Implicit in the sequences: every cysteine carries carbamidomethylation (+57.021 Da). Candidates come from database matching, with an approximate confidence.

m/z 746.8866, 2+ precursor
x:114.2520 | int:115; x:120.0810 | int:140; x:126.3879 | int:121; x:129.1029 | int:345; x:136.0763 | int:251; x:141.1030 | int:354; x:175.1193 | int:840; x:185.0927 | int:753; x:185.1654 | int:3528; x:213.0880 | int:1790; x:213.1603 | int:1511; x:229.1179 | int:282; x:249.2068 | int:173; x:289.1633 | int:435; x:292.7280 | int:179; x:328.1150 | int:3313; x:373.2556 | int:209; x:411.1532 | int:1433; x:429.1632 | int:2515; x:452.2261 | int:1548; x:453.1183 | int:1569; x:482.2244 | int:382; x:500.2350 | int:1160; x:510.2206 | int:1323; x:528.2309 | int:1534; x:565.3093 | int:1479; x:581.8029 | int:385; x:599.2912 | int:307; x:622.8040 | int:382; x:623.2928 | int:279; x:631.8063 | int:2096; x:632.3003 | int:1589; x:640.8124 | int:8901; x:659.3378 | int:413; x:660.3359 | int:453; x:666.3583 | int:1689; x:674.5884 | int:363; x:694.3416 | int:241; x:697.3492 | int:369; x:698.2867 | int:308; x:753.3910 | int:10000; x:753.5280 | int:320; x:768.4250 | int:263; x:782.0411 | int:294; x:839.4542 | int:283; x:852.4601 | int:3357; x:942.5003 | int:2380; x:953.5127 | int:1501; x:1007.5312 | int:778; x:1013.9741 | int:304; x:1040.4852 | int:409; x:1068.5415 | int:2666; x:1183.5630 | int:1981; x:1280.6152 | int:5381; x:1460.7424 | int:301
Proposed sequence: VLPDDTVSTLYNR
Match probability: 99%
Competing matches: none
Mods: none; Theoretical neutral mass: 1491.7569 Da; Protein match: Cytosolic 10-formyltetrahydrofolate dehydrogenase (ALDH1L1, O75891); Location: 154-166; Organism: Homo sapiens; Measured neutral mass: 1491.759 Da; Order not fixed by the main ion series: none
Peak identities: {"y1": 175.1193, "y2": 289.1633, "y3": 452.2261, "y4": 565.3093, "y5": 666.3583, "y6": 753.3910, "y7": 852.4601, "y8": 953.5127, "y9": 1068.5415, "y10": 1183.5630, "y11": 1280.6152, "y11++": 640.8124, "y12++": 697.3492, "b2": 213.1603, "y11-H2O++": 631.8063, "y11-NH3++": 632.3003, "a2": 185.1654, "internal-PD-CO": 185.0927, "internal-PD": 213.0880, "internal-PDD": 328.1150, "internal-PDDT": 429.1632, "internal-PDDTV": 528.2309, "imm. Y": 136.0763}

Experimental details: Source species: Homo sapiens. Fragmentation was done with HCD.